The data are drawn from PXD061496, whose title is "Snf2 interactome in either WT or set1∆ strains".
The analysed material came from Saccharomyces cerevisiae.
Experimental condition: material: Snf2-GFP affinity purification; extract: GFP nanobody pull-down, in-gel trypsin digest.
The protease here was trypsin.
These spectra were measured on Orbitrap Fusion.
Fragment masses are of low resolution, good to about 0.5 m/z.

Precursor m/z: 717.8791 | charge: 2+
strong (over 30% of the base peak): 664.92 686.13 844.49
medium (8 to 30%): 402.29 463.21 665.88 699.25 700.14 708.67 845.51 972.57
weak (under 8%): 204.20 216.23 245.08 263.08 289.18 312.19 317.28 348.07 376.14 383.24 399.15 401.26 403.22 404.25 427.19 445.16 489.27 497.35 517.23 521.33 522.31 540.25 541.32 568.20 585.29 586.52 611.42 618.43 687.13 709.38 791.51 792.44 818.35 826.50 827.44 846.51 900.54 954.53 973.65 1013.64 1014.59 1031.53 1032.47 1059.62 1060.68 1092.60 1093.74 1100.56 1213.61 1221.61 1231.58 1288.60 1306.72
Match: [Formyl]-SM[Oxidation]LSKPETLSIGK (0.55) or S[Formyl]M[Oxidation]LSKPETLSIGK (0.35)
Ions assigned for the first candidate: 204.20 is y2; 245.08 is b2-H2O; 263.08 is b2; 317.28 is y3; 348.07 is a3; 376.14 is b3; 404.25 is y4; 445.16 is b4-H2O; 463.21 is b4; 517.23 is y5; 618.43 is y6; 708.67 is precursor-H2O²⁺; 826.50 is y8-H2O; 844.49 is y8; 845.51 is y8+i; 954.53 is y9-H2O; 972.57 is y9; 973.65 is y9+i; 1014.59 is b9-NH3; 1031.53 is b9; 1032.47 is b9+i; 1059.62 is y10; 1060.68 is y10+i; 1100.56 is b10-H2O; 1213.61 is b11-H2O; 1231.58 is b11